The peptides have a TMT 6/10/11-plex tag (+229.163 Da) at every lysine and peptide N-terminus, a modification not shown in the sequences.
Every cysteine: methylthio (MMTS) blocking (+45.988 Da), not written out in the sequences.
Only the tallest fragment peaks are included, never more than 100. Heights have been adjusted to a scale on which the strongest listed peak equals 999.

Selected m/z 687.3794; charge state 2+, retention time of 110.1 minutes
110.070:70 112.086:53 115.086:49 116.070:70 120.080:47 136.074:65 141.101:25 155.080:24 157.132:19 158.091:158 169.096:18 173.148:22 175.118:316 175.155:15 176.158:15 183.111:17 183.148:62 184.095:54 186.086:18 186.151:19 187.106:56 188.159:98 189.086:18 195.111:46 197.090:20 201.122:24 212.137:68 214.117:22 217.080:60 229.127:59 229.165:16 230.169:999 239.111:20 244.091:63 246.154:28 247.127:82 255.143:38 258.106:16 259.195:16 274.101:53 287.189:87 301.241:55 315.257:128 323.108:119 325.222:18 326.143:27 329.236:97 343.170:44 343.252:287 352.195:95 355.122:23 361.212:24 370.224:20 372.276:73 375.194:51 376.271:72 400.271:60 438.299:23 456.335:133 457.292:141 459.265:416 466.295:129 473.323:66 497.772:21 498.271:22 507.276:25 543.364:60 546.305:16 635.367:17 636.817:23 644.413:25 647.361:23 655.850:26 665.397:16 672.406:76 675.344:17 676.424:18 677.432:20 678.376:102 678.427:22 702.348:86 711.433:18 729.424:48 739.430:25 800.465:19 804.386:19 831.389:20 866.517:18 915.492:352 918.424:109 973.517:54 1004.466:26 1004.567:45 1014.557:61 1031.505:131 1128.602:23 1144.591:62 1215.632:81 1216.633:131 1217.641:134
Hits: {"LLSEGADVNAR": "confident"}
Modifications: only the fixed ones | Elemental formula: C55[13C]4H101N16[15N]O20 | Theoretical neutral mass: 1372.7513 Da | Intensity explained: 54% | Bond coverage: 10 of 10 | Residues the ladder does not order: none
Fragment matches:
y1	175.12
y2	246.15
y4	459.27
y7	702.35
y8	831.39
y9	918.42
y10	1031.51
b1	343.25
b2	456.34
b3	543.36
b4	672.41
b5	729.42
b6	800.47
b7	915.49
b8	1014.56
b9	1128.60
y1-NH3	158.09
y2-NH3	229.13
y3-NH3	343.17
a1	315.26
a4	644.41
prec-H2O++	678.38
int(GAD)	244.09
int(EGA)	258.11
int(SEG)	274.10
immonium R-NH3	112.09
tag ion	230.17

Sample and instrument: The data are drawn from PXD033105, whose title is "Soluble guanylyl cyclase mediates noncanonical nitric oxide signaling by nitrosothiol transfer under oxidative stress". Organisms in this study: Mus musculus and Rattus norvegicus. The study asks how soluble guanylyl cyclase (GC1) alpha subunit transfers nitrosothiols to other proteins (transnitrosation) under oxidative stress, including to oxidized thioredoxin 1 and RhoA. Cysteine S-nitrosation targets were identified by TMT-labelled quantitative proteomics with biotin-switch enrichment of modified peptides. Protein digestion was performed with trypsin. Source instrument: Q Exactive HF.